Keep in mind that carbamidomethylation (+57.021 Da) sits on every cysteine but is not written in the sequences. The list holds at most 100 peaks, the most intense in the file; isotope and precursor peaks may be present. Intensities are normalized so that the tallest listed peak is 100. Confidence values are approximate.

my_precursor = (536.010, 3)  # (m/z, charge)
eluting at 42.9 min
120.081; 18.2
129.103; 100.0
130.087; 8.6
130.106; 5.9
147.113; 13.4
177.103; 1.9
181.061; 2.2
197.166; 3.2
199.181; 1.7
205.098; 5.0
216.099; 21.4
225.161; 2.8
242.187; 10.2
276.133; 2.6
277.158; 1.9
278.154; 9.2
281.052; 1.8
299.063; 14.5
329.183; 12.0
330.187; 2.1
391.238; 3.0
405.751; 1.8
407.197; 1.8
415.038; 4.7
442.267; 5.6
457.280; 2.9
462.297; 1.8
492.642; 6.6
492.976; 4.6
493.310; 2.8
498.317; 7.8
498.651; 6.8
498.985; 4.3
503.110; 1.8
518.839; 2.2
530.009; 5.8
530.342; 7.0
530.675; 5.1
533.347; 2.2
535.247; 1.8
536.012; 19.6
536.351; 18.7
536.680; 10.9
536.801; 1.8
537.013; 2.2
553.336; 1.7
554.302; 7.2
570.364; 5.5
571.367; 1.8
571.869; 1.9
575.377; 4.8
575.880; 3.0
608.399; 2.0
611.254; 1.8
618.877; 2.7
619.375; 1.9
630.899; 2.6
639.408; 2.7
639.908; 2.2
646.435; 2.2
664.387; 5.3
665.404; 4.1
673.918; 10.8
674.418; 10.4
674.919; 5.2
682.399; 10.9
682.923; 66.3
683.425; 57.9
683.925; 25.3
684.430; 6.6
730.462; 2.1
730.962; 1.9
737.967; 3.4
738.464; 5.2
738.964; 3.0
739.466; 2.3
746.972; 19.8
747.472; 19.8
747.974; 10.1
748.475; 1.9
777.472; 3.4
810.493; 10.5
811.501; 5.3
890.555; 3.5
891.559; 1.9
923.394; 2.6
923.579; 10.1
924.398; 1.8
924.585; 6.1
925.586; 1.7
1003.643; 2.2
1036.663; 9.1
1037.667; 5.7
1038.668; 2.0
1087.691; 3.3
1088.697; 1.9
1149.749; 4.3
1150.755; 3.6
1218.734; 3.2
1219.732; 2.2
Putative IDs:
1) LKSQILLKKYLMK, very strong, 99%
Modified residues: none
Theoretical neutral mass: 1605.0052 Da
Explained intensity: 82%
Observed mass: 1605.008 Da
Stretches of unproven order: none
Assignments: 129.103 -> y1-H2O | 130.087 -> y1-NH3 | 130.106 -> y1-H2O isotope | 147.113 -> y1 | 216.099 -> internal SQ | 225.161 -> b2-NH3 | 242.187 -> b2 | 277.158 -> internal YL | 278.154 -> y2 | 329.183 -> internal SQI | 330.187 -> internal SQI isotope | 391.238 -> y3 | 405.751 -> y6++ | 442.267 -> internal SQIL | 457.280 -> b4 | 462.297 -> y7++ | 498.317 -> y12+++ | 498.651 -> y12+++ isotope | 498.985 -> y12+++ 2nd isotope | 518.839 -> y8++ | 530.009 -> precursor-H2O+++ | 530.342 -> precursor-H2O+++ isotope | 530.675 -> precursor-H2O+++ 2nd isotope | 533.347 -> internal LKKY | 536.012 -> precursor+++ | 536.351 -> precursor+++ isotope | 553.336 -> b5-NH3 | 554.302 -> y4 | 570.364 -> b5 | 571.367 -> b5 isotope | 575.377 -> y9++ | 575.880 -> y9++ isotope | 608.399 -> b10++ | 630.899 -> y10-NH3++ | 639.408 -> y10++ | 639.908 -> y10++ isotope | 673.918 -> y11-H2O++ | 674.418 -> y11-H2O++ isotope | 674.919 -> y11-H2O++ 2nd isotope | 682.399 -> y5 | 682.923 -> y11++ | 683.425 -> y11++ isotope | 683.925 -> y11++ 2nd isotope | 684.430 -> y11++ 3rd isotope | 730.462 -> b12++ | 730.962 -> b12++ isotope | 737.967 -> y12-H2O++ | 738.464 -> y12-NH3++ | 738.964 -> y12-NH3++ isotope | 739.466 -> y12-NH3++ 2nd isotope | 746.972 -> y12++ | 747.472 -> y12++ isotope | 747.974 -> y12++ 2nd isotope | 748.475 -> y12++ 3rd isotope | 810.493 -> y6 | 811.501 -> y6 isotope | 923.579 -> y7 | 924.585 -> y7 isotope | 925.586 -> y7 2nd isotope | 1036.663 -> y8 | 1037.667 -> y8 isotope | 1038.668 -> y8 2nd isotope | 1149.749 -> y9 | 1150.755 -> y9 isotope

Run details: Material from Homo sapiens was analysed. The proteins had been digested by trypsin. The fragmentation method was HCD.